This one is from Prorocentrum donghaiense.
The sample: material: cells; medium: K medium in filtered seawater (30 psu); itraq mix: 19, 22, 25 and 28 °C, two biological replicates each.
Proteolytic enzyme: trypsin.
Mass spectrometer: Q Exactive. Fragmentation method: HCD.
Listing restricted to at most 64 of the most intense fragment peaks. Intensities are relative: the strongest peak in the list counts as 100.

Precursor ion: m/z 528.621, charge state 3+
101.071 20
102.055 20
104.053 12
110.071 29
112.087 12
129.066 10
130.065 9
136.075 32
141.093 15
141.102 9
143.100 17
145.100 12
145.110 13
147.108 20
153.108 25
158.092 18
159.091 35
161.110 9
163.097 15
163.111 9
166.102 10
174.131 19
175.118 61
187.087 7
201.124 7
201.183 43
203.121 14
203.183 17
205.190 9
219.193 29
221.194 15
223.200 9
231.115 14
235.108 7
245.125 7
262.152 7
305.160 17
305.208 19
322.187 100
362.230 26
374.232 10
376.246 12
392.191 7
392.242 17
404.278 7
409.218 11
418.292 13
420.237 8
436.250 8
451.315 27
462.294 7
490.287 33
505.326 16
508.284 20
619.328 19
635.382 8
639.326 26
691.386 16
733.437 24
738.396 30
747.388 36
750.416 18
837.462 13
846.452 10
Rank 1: (itraq8)-GQEQVVMVFSR
Confidence: 99%
Mods: an iTRAQ 8-plex tag on the N-terminus
Molecular formula: C62[13C]7H114N19[15N]O20S
Calculated mass: 1582.8444 Da
Bonds covered: 10 of 10
Protein match: Thioredoxin domain-containing protein (PCOR1329_LOCUS49077, A0ABN9UJG9)
Neutral mass: 1582.841 Da
Order not fixed by the main ion series: none
Explained peaks:
175.12 y1 +R
262.15 y2 +S
409.22 y3 +F
508.28 y4 +V
639.33 y5 +M
738.40 y6 +V
837.46 y7 +V
362.23 b1 +(itraq8)-G
490.29 b2 +Q
619.33 b3 +E
747.39 b4 +Q
846.45 b5 +V
158.09 y1-NH3
245.13 y2-NH3
392.19 y3-NH3
462.29 a2
101.07 immonium Q
102.06 immonium E
104.05 immonium M
112.09 immonium R-NH3
305.21 intact tag